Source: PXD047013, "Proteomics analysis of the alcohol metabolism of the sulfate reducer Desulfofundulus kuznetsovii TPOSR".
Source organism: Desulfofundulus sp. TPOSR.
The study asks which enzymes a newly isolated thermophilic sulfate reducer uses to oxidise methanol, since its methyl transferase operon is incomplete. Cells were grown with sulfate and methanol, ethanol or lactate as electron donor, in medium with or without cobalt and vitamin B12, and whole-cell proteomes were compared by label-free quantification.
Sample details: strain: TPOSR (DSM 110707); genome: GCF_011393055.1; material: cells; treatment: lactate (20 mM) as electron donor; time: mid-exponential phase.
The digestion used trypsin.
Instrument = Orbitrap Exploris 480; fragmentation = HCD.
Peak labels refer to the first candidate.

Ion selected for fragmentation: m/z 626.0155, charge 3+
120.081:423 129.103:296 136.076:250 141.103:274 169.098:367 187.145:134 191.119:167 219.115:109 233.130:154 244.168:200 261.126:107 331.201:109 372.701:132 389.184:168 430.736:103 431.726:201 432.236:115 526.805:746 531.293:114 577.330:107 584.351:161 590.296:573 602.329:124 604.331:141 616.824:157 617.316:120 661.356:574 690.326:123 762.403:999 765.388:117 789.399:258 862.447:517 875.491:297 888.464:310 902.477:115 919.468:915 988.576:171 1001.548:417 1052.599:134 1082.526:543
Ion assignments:
  244.17 y2+ +PK
  331.20 y3+ +S
  604.33 y6+ +TAT
  661.36 y7+ +G
  762.40 y8+ +T
  875.49 y9+ +I
  988.58 y10+ +L
  219.12 b2+ +FA
  690.33 b6+
  789.40 b7+ +V
  888.46 b8+ +V
  1001.55 b9+ +L
  129.10 y1-H2O+
  372.70 y8-H2O++
  191.12 a2+
  120.08 imm F
Candidates, best first:
1) FANDNKVVLITGTATSPK [99%]
Modified residues: none | Theoretical neutral mass: 1875.0102 Da | Precursor error: +7.7 ppm | Intensity explained: 43% | Bonds covered: 10 of 17 | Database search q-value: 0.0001 | Precursor neutral mass: 1875.025 Da | Residues the ladder does not order: F1-A2, N3-K6, T13-T15, P17-K18